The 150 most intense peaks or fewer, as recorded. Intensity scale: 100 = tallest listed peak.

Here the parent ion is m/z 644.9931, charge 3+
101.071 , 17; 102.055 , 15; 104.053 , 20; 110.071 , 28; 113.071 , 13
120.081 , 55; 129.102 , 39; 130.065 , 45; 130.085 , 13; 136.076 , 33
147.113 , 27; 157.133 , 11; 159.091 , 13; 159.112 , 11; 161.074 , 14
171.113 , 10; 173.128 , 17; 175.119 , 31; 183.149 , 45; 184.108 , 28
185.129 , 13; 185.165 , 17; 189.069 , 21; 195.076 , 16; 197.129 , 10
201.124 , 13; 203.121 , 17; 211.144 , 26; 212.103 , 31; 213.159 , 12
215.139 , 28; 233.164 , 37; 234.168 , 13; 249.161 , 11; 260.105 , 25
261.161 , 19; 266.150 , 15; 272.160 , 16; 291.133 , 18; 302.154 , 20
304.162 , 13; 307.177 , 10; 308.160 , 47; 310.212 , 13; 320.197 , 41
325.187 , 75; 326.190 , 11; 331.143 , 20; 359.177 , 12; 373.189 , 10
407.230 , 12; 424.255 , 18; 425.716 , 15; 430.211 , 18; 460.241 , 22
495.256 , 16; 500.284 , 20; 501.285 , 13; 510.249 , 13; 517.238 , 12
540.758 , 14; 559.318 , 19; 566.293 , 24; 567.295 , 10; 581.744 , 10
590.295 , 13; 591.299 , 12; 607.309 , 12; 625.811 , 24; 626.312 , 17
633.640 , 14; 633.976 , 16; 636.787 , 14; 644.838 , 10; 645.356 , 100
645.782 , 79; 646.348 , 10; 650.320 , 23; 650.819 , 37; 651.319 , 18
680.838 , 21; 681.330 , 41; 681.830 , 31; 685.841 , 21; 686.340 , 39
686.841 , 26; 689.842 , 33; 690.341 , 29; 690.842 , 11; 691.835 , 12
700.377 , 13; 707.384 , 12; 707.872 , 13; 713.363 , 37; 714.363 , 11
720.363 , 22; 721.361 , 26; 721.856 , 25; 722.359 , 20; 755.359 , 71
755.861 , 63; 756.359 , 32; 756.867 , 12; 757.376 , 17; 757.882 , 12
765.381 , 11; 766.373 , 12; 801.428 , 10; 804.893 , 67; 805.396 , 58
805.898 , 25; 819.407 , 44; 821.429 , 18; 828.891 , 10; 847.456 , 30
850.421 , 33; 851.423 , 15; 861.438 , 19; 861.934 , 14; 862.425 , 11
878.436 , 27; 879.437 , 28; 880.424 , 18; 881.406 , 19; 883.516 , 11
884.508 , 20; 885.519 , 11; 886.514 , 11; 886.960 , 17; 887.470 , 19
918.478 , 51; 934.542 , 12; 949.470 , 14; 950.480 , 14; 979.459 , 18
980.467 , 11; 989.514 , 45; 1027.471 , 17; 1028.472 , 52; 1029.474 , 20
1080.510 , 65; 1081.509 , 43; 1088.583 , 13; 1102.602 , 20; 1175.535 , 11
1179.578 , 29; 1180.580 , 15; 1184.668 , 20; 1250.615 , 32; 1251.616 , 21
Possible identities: {"NPIVMQAVTEHFAGSGFK": 0.99}
Modified residues: none
Formula: C87H133N23O25S
Theoretical neutral mass: 1931.9564 Da
Error: +0.6 ppm
Explained intensity: 44%
Bond coverage: 13 of 17
Stretches of unproven order: N1-P2, G14-F17
Fragment assignments: 101.071 (Imm-Q) | 102.055 (Imm-E) | 104.053 (Imm-M) | 110.071 (Imm-H) | 120.081 (Imm-F) | 129.102 (y1-H2O+) | 130.085 (y1-NH3+) | 147.113 (y1+) | 184.108 (a2+) | 195.076 (b2-NH3+) | 212.103 (b2+) | 272.160 (int(AVT)) | 307.177 (b3-H2O+) | 308.160 (b3-NH3+) | 310.212 (int(PIV)) | 325.187 (b3+) | 326.190 (b3+ isotope) | 331.143 (int(MQA)) | 359.177 (int(VMQ)) | 407.230 (b4-NH3+) | 424.255 (b4+) | 425.716 (y8++) | 430.211 (int(VMQA)) | 495.256 (y5+) | 540.758 (y10++) | 566.293 (y6+) | 567.295 (y6+ isotope) | 590.295 (y11++) | 625.811 (y12++) | 626.312 (y12++ isotope) | 680.838 (y13-H2O++) | 681.330 (y13-NH3++) | 681.830 (y13-NH3++ isotope) | 689.842 (y13++) | 690.341 (y13++ isotope) | 690.842 (y13++ 2nd isotope) | 713.363 (y7+) | 714.363 (y7+ isotope) | 755.359 (y14++) | 755.861 (y14++ isotope) | 756.359 (y14++ 2nd isotope) | 756.867 (y14++ 3rd isotope) | 804.893 (y15++) | 805.396 (y15++ isotope) | 805.898 (y15++ 2nd isotope) | 850.421 (y8+) | 851.423 (y8+ isotope) | 861.438 (y16++) | 861.934 (y16++ isotope) | 979.459 (y9+) | 980.467 (y9+ isotope) | 1080.510 (y10+) | 1081.509 (y10+ isotope) | 1179.578 (y11+) | 1180.580 (y11+ isotope) | 1250.615 (y12+) | 1251.616 (y12+ isotope)
Likely also present: HAIEHLDESPIGAAALAGTGYPIDR (4+, m/z 644.33): 175.119 (y1+) | 500.284 (y4+) | 720.363 (y6+) | 878.436 (y8+) | 949.470 (y9+)

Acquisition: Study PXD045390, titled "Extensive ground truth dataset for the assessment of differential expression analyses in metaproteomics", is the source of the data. The proteins underwent trypsin digestion. The spectra come from Orbitrap Exploris 480, and fragmentation was by HCD.